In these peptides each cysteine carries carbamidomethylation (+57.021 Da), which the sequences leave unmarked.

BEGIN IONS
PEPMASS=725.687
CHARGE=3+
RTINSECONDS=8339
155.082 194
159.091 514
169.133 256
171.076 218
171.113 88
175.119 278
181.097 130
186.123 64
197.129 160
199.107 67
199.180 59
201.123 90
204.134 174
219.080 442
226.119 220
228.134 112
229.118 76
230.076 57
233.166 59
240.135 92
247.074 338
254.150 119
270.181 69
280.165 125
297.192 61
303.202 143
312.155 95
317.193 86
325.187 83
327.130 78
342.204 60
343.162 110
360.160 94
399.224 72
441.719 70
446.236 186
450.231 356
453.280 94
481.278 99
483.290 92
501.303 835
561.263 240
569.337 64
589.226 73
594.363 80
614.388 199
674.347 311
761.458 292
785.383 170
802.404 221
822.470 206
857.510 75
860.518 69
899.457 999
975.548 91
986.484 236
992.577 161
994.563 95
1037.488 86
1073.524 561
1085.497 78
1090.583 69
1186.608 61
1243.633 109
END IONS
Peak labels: y2 +GK (204.134) | y3 +V (303.202) | y5 +PT (501.303) | y6 +L (614.388) | y7 +F (761.458) | y8 +V (860.518) | y9 +D (975.548) | y10 +N[Deamidated] (1090.583) | b2 +DM (247.074) | b3 +I (360.160) | b5 +ND (589.226) | y2-H2O (186.123) | y5-H2O (483.290) | y11-H2O (1186.608) | y16-H2O 2+ (899.457) | a2 (219.080) | int. PV-CO (169.133) | int. PT-CO (171.113) | int. PT-H2O (181.097) | int. PV (197.129) | int. PT (199.107) | int. TV (201.123) | int. IN (228.134) | int. ND (230.076) | int. DPV (312.155) | int. NDP (327.130) | int. IND (343.162) | immonium W (159.091)
Rank 1: DMINDPVWNN[Deamidated]DVFLPTVGK
Match probability: 75%
Runners-up: DMINDPVWN[Deamidated]NDVFLPTVGK (confidence 15%)
The doubt is over which residue is modified.
Protein: Malate dehydrogenase (mdh, Q1LKG0) | Measured neutral mass: 2174.039 Da

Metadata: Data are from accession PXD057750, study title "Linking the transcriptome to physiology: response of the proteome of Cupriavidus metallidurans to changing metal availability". The sample originates from Cupriavidus metallidurans CH34. The sample: medium: Tris-buffered mineral salt medium with sodium gluconate. Enzyme: trypsin. Setup: Orbitrap Exploris 480, HCD.